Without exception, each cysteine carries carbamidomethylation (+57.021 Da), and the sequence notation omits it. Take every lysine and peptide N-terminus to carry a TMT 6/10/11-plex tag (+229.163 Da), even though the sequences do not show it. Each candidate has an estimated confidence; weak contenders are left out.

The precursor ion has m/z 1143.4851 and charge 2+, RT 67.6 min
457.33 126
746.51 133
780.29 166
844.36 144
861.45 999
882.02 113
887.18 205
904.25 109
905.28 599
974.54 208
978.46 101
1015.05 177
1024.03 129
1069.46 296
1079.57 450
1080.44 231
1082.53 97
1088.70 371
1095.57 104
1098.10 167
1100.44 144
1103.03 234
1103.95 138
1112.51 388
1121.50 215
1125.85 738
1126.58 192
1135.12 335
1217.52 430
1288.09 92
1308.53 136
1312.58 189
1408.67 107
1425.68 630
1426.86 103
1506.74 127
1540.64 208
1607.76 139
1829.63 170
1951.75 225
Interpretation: LNCEDINECETTNECR (prob. 99%)
Formula: C85[13C]4H145N26[15N]O37S3 | Mass error: -0.2 ppm | From protein: Epidermal growth factor-containing fibulin-like extracellular matrix protein 1 (Efemp1, F6ZFS0) | Position in protein: 35-50 | Organism: Mus musculus | Precursor neutral mass: 2284.956 Da
Peaks accounted for:
b2: 457.33
b4: 746.51
y6: 780.29
b5-NH3: 844.36
b5: 861.45
b6: 974.54
y8: 1069.46
b7: 1088.70
b8: 1217.52
y10: 1312.58
y11-NH3: 1408.67
y11: 1425.68
y11 M+1: 1426.86
b10: 1506.74
y12: 1540.64
b11: 1607.76
y14: 1829.63
b14: 1951.75

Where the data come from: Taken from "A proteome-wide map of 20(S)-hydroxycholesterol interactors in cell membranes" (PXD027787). Sample from Mus musculus. Sample conditions: strain: NIH3T3; material: cell lysate; extract: biotinylated 20(S)-hydroxycholesterol probe pulldown; method: TMT6plex labelling, real-time search. Proteolytic enzyme: trypsin. Tandem mass spectra were obtained by CID. Fragment tolerance: 0.5 m/z.